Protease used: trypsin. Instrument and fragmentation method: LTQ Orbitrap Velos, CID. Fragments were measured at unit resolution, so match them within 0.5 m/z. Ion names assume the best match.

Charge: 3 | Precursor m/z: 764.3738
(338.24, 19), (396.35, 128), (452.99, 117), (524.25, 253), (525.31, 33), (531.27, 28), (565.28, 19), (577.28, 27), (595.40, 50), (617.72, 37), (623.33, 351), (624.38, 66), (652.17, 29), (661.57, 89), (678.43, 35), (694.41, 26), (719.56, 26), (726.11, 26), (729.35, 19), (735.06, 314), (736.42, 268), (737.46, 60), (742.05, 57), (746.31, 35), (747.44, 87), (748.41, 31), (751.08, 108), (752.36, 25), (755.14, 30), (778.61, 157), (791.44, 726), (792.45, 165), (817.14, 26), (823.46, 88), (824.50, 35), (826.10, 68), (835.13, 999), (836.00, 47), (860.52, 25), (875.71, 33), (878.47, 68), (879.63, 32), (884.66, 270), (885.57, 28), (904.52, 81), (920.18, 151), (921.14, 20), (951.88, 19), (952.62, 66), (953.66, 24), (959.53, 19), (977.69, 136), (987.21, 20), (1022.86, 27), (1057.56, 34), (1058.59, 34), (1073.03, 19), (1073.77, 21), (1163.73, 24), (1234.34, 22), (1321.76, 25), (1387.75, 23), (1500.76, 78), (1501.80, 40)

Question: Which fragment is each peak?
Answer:
m/z 835.13: y15++
m/z 791.44: y7
m/z 623.33: b6
m/z 735.06: y13++
m/z 884.66: y16++
m/z 736.42: b7
m/z 524.25: b5
m/z 792.45: y7 M+1
m/z 778.61: y14++
m/z 920.18: y17++
m/z 977.69: y18++
m/z 396.35: y7++
m/z 452.99: y8++
m/z 751.08: b14++
m/z 661.57: y12++
m/z 823.46: b8
m/z 904.52: y8
m/z 1500.76: b14
m/z 624.38: b6 M+1
m/z 737.46: b7 M+1
m/z 742.05: b14-H2O++
m/z 1501.80: b14 M+1
m/z 617.72: y11++
m/z 824.50: b8 M+1
m/z 1057.56: b10
m/z 525.31: b5 M+1
m/z 1387.75: b13
m/z 987.21: b18++
m/z 338.24: b3
m/z 565.28: y5

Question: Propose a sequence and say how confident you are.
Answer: (-17.03)-QLLDAVLSFSSDQLPEDMATK - confident